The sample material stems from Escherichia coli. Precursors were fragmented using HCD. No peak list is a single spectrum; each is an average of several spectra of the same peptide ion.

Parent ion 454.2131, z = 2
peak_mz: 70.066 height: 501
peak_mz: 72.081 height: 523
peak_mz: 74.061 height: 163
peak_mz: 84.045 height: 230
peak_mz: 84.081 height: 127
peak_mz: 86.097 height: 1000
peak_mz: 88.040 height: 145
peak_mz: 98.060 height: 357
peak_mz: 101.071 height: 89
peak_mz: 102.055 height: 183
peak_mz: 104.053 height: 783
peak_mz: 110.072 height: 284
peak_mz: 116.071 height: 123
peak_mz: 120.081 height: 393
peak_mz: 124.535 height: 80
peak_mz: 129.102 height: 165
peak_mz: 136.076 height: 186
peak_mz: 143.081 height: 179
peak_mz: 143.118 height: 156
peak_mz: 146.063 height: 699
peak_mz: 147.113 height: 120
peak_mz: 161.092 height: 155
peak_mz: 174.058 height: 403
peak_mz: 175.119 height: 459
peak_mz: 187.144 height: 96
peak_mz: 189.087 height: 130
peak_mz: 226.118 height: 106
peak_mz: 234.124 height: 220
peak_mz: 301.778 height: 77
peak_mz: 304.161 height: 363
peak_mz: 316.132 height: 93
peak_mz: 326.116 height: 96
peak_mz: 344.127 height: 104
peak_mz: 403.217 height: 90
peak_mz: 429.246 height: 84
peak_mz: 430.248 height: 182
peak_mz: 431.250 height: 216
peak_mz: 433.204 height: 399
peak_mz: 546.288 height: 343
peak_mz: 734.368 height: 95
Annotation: {"74.061": "T immonium", "84.045": "E-H2O immonium", "86.097": "L/I immonium", "102.055": "E immonium", "104.053": "M immonium", "146.063": "a1", "161.092": "internal-ST-CO", "174.058": "b1", "175.119": "y1", "189.087": "internal-ST", "304.161": "y2", "344.127": "b3-H2O", "433.204": "y3", "546.288": "y4", "734.368": "y6"}
Peptide candidates: {"(ac)-MSTIEER": "firm"}
Mods: acetylation on the N-terminus; Elemental formula: C36H62N10O15S; Matched intensity: 54%; Protein: Acyl carrier protein (acpP, P0A6A8); Residues whose order the peaks leave open: S2-T3